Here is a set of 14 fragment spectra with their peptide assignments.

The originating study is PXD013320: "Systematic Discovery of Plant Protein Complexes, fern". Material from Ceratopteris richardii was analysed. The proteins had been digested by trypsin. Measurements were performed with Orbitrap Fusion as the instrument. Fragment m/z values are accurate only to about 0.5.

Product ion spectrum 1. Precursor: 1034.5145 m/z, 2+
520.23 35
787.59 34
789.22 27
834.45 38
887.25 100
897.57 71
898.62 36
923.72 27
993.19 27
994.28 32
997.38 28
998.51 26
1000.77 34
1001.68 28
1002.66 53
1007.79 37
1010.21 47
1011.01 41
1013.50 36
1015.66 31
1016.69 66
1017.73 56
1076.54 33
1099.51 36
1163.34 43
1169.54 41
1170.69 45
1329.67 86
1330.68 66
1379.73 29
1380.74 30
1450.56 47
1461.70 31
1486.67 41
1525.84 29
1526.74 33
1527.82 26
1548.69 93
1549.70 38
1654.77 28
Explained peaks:
* 520.23 = y4
* 834.45 = y7 +NLS
* 1076.54 = y9 +LE
* 1379.73 = y12 +TSD
* 1450.56 = y13 +A
* 1654.77 = y15 +GF
* 1461.70 = b14
* 1548.69 = b15 +S
* 1380.74 = y12 isotope
* 1549.70 = b15 isotope
Match: KGVEGFATSDLENLSPFEK
Match confidence: high, 90%
Calculated mass: 2067.0161 Da
Precursor mass error: -0.8 ppm
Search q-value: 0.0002
Precursor neutral mass: 2067.014 Da

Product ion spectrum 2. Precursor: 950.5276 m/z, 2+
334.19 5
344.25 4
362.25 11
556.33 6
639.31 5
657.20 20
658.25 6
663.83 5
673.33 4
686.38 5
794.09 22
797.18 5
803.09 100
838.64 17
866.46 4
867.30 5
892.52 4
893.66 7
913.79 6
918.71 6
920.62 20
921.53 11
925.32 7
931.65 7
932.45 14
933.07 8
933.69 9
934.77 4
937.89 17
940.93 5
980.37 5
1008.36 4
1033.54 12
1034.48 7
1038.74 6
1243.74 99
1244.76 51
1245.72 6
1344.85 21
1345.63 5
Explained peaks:
* 920.62 = y8
* 1033.54 = y9 +L
* 1243.74 = y11 +PI
* 1344.85 = y12 +T
* 803.09 = y14²⁺ +PY
* 838.64 = y15²⁺ +A
* 556.33 = b5
* 657.20 = b6 +T
* 867.30 = b8 +PI
* 794.09 = y14-H2O²⁺
* 639.31 = b6-H2O
* 658.25 = b6 isotope
* 921.53 = y8 isotope
* 1034.48 = y9 isotope
* 1244.76 = y11 isotope
Match: [-17.0265]-QLAPYTPILPFEVLSTK
Match confidence: high, 90%
Calculated mass: 1899.0394 Da
Precursor mass error: +0.7 ppm
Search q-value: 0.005
Precursor neutral mass: 1899.041 Da

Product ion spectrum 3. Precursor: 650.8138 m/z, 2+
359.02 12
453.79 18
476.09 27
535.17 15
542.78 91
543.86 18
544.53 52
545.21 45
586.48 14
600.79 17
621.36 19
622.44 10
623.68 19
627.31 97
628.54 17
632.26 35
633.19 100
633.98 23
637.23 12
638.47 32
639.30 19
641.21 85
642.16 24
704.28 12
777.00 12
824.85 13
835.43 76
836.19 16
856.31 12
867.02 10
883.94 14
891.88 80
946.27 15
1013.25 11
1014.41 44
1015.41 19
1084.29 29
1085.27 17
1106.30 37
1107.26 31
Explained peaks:
* 476.09 = y4
* 704.28 = y6 +LD
* 946.27 = y8 +EI
* 1106.30 = y9 +C[+57.0215]
* 1107.26 = y9 isotope
Match: GHC[+57.0215]EILDLSEK
Match confidence: high, 90%
Calculated mass: 1299.6129 Da
Precursor mass error: +0.1 ppm
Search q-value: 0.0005
Precursor neutral mass: 1299.613 Da

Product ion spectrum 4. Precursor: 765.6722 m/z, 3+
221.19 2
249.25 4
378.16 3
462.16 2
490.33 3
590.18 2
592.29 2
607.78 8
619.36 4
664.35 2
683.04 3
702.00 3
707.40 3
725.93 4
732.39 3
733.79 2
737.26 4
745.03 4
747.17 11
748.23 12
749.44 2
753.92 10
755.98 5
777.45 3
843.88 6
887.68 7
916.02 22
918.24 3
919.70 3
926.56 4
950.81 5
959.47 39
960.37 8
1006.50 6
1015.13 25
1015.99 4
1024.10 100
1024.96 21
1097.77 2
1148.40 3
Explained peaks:
* 592.29 = y5
* 607.78 = y12²⁺
* 887.68 = y17²⁺
* 916.02 = y18²⁺ +G
* 959.47 = y19²⁺ +S
* 1024.10 = y20²⁺ +E
* 1097.77 = y21²⁺ +F
* 249.25 = b2 +TF
* 378.16 = b3 +E
* 1015.13 = y20-H2O²⁺
* 221.19 = a2
Match: TFESGSDEVEGGHSNGLETNTK
Match confidence: high, 90%
Calculated mass: 2293.9935 Da
Precursor mass error: +0.6 ppm
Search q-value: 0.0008
Precursor neutral mass: 2293.995 Da

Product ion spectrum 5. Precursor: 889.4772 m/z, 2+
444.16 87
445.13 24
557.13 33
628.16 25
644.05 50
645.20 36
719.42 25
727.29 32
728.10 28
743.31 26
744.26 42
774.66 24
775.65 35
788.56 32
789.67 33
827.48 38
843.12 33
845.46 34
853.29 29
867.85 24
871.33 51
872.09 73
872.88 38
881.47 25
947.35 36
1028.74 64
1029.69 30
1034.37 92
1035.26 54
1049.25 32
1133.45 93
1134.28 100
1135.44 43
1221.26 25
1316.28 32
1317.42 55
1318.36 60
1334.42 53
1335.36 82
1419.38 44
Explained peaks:
* 444.16 = y4
* 557.13 = y5 +L
* 743.31 = y7 +VS
* 947.35 = y9 +GF
* 1034.37 = y10 +S
* 1133.45 = y11 +V
* 744.26 = b8
* 1334.42 = b14
* 628.16 = b7-NH3
* 445.13 = y4 isotope
* 1035.26 = y10 isotope
Match: GFVGNGIVSGFVSLPAEK
Match confidence: high, 90%
Calculated mass: 1776.9410 Da
Precursor mass error: -0.7 ppm
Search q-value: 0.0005
Precursor neutral mass: 1776.940 Da

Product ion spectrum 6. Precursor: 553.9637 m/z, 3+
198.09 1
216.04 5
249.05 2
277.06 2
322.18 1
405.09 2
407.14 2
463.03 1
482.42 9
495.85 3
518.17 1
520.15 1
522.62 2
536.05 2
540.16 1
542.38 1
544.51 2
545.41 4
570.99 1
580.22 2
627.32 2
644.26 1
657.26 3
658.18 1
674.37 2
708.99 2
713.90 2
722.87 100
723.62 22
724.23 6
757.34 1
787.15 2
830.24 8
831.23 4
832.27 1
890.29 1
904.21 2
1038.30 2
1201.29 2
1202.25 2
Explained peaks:
* 407.14 = y3 +YPK
* 657.26 = y5 +HI
* 495.85 = y8²⁺ +SFV
* 722.87 = y12²⁺
* 482.42 = y12³⁺
* 216.04 = b2 +SK
* 708.99 = b12²⁺
* 658.18 = y5 isotope
Match: SKPEVESFVHIYPK
Match confidence: very high, 99%
Calculated mass: 1658.8668 Da
Precursor mass error: +1.5 ppm
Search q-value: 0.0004
Precursor neutral mass: 1658.869 Da

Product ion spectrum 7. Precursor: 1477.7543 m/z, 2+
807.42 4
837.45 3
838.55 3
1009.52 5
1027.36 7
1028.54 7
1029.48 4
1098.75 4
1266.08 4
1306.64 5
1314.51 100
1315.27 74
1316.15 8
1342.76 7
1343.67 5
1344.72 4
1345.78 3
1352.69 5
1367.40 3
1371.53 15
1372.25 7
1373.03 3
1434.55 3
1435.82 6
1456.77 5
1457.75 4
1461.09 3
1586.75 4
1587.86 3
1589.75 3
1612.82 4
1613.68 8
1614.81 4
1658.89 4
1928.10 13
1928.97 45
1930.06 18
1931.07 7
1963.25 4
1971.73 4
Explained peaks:
* 837.45 = y7
* 1098.75 = y9 +NF
* 1342.76 = y11 +PF
* 1456.77 = y12 +N
* 1928.10 = y17
* 1314.51 = y24²⁺
* 807.42 = b8
* 1612.82 = b16
* 1586.75 = y13-NH3
* 1009.52 = b10-H2O
* 1343.67 = y11 isotope
* 1457.75 = y12 isotope
* 1587.86 = y13-NH3 isotope
Match: LTLPPGEVGYPGGIFNPFNFPTSLEYK
Match confidence: high, 90%
Calculated mass: 2953.4902 Da
Precursor mass error: +1.3 ppm
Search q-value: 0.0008
Precursor neutral mass: 2953.494 Da

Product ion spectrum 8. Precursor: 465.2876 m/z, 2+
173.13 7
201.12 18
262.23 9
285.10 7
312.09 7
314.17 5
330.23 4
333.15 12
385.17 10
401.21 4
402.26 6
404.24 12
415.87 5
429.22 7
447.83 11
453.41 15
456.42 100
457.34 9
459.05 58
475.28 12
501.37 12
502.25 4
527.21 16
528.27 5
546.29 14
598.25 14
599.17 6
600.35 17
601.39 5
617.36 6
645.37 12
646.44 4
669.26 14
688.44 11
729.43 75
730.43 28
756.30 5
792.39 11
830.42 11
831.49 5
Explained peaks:
* 402.26 = y4
* 501.37 = y5 +V
* 600.35 = y6 +V
* 729.43 = y7 +E
* 830.42 = y8 +T
* 415.87 = y8²⁺
* 201.12 = b2 +VT
* 330.23 = b3 +E
* 429.22 = b4 +V
* 528.27 = b5 +V
* 314.17 = y3-NH3
* 385.17 = y4-NH3
* 312.09 = b3-H2O
* 173.13 = a2
* 401.21 = a4
* 456.42 = parent-H2O²⁺
* 502.25 = y5 isotope
* 601.39 = y6 isotope
* 730.43 = y7 isotope
* 831.49 = y8 isotope
Match: VTEVVALAK
Match confidence: very high, 99%
Calculated mass: 928.5593 Da
Precursor mass error: +1.4 ppm
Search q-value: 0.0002
Precursor neutral mass: 928.561 Da

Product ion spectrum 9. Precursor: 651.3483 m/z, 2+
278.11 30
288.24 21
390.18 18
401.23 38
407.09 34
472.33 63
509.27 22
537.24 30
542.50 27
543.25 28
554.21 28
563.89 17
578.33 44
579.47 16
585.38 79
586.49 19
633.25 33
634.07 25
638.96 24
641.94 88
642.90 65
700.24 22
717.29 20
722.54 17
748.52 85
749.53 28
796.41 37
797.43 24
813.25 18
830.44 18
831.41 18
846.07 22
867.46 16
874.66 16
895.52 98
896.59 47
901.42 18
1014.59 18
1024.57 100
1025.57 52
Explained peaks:
* 288.24 = y2 +LR
* 401.23 = y3 +L
* 472.33 = y4 +A
* 585.38 = y5 +L
* 748.52 = y6 +Y
* 895.52 = y7 +F
* 1024.57 = y8 +E
* 278.11 = b2 +YN
* 407.09 = b3 +E
* 554.21 = b4 +F
* 717.29 = b5 +Y
* 830.44 = b6 +L
* 901.42 = b7 +A
* 1014.59 = b8 +L
* 390.18 = b3-NH3
* 537.24 = b4-NH3
* 700.24 = b5-NH3
* 813.25 = b6-NH3
* 586.49 = y5 isotope
* 749.53 = y6 isotope
* 896.59 = y7 isotope
* 1025.57 = y8 isotope
Match: YNEFYLALLR
Match confidence: very high, 99%
Calculated mass: 1300.6816 Da
Precursor mass error: +0.4 ppm
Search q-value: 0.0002
Precursor neutral mass: 1300.682 Da

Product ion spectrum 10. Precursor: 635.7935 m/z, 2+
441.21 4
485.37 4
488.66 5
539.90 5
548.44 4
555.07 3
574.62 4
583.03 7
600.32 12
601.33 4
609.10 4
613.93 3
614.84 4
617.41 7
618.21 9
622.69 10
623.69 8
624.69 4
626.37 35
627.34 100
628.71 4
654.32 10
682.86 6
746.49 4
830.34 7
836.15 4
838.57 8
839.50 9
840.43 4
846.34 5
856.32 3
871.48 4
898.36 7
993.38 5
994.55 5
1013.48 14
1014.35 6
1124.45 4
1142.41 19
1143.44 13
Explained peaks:
* 441.21 = y3 +YMK
* 898.36 = y6 +FYF
* 1013.48 = y7 +D
* 1142.41 = y8 +E
* 830.34 = b6
* 993.38 = b7 +Y
* 626.37 = parent-H2O²⁺
* 1014.35 = y7 isotope
* 1143.44 = y8 isotope
Match: KEDFYFYMK
Match confidence: very high, 99%
Calculated mass: 1269.5740 Da
Precursor mass error: -1.2 ppm
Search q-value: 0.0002
Precursor neutral mass: 1269.572 Da

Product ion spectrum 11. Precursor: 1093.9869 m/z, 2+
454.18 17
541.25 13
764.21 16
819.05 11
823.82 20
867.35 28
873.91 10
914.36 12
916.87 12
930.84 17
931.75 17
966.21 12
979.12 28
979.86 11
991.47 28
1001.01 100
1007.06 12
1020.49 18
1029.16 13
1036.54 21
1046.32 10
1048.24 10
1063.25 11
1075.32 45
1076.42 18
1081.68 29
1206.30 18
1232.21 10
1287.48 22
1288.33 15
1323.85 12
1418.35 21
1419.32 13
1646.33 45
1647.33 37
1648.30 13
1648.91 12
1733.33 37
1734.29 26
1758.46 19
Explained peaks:
* 764.21 = y8
* 1287.48 = y12
* 1646.33 = y15 +PFD
* 823.82 = y15²⁺
* 1733.33 = y16 +S
* 867.35 = y16²⁺
* 916.87 = y17²⁺ +V
* 1036.54 = y20²⁺ +APA
* 454.18 = b5
* 541.25 = b6 +S
* 1001.01 = y19²⁺ or b10
* 1288.33 = y12 isotope
* 1647.33 = y15 isotope
* 1734.29 = y16 isotope
Match: DAPAVSPFDTC[+57.0215]FDGSTVSGTR
Match confidence: high, 90%
Calculated mass: 2185.9586 Da
Precursor mass error: +0.3 ppm
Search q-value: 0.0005
Precursor neutral mass: 2185.959 Da

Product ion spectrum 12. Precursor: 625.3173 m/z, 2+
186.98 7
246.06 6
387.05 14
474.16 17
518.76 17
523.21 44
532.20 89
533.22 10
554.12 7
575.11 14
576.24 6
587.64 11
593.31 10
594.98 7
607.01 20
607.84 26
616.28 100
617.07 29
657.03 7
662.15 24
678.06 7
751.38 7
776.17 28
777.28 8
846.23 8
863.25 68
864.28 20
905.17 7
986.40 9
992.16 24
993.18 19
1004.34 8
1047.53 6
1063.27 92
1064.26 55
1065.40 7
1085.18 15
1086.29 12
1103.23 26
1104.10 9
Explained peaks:
* 246.06 = y2 +VK
* 575.11 = y5 +TEV
* 662.15 = y6 +S
* 863.25 = y8 +SN
* 992.16 = y9 +E
* 1063.27 = y10 +A
* 532.20 = y10²⁺
* 186.98 = b2 +SV
* 387.05 = b4 +AE
* 905.17 = b9
* 1004.34 = b10 +V
* 1103.23 = b11 +V
* 846.23 = y8-NH3
* 523.21 = y10-H2O²⁺
* 657.03 = b7-H2O
* 986.40 = b10-H2O
* 1085.18 = b11-H2O
* 474.16 = y4 or b5
* 776.17 = y7 or b8
* 616.28 = parent-H2O²⁺
* 576.24 = y5 isotope
* 864.28 = y8 isotope
* 993.18 = y9 isotope
* 1064.26 = y10 isotope
* 1104.10 = b11 isotope
Match: SVAESNSTEVVK
Match confidence: very high, 99%
Calculated mass: 1248.6198 Da
Precursor mass error: +0.2 ppm
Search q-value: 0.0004
Precursor neutral mass: 1248.620 Da

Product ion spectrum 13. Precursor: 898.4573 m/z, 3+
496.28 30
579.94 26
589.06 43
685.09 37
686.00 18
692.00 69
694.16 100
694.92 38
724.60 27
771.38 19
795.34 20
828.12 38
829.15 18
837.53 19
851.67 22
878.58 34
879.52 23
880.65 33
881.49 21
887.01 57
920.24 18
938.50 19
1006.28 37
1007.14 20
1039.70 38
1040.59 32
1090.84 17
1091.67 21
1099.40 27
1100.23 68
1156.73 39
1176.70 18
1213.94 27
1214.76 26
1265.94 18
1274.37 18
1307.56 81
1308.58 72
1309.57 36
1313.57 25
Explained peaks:
* 496.28 = y4
* 724.60 = y6 +ID
* 837.53 = y7 +I
* 938.50 = y8 +T
* 1039.70 = y9 +T
* 1176.70 = y10 +H
* 589.06 = y10²⁺
* 694.16 = y12²⁺ +PL
* 795.34 = y14²⁺ +SD
* 851.67 = y15²⁺ +L
* 1006.28 = y18²⁺ +ATH
* 1099.40 = y19²⁺ +W
* 771.38 = y20³⁺ +N
* 1213.94 = y21²⁺ +D
* 1307.56 = b12
* 828.12 = b15²⁺ +PLH
* 878.58 = b16²⁺ +T
* 1274.37 = b23²⁺
* 920.24 = y16²⁺ or b17-H2O²⁺
* 1040.59 = y9 isotope
* 1308.58 = b12 isotope
Match: GPLDNWATHLSDPLHTTIIDTFTK
Match confidence: very high, 99%
Calculated mass: 2692.3497 Da
Precursor mass error: +0.1 ppm
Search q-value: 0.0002
Precursor neutral mass: 2692.350 Da

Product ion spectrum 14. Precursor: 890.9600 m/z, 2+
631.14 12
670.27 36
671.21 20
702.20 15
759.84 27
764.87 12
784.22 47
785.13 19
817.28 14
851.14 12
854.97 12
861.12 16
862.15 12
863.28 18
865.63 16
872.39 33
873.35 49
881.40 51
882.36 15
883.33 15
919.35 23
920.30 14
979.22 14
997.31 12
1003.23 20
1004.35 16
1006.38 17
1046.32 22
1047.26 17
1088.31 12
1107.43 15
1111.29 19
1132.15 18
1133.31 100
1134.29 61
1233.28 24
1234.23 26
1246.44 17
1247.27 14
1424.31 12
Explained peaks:
* 670.27 = y6
* 784.22 = y7 +N
* 883.33 = y8 +V
* 1046.32 = y9 +Y
* 1133.31 = y10 +S
* 1246.44 = y11 +I
* 997.31 = b9
* 1111.29 = b10 +N
* 631.14 = b6-NH3
* 979.22 = b9-H2O
* 671.21 = y6 isotope
* 785.13 = y7 isotope
* 1047.26 = y9 isotope
* 1134.29 = y10 isotope
* 1247.27 = y11 isotope
Match: YAVNSISYVNPDTPLK
Match confidence: high, 90%
Calculated mass: 1779.9043 Da
Precursor mass error: +0.6 ppm
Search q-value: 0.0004
Precursor neutral mass: 1779.905 Da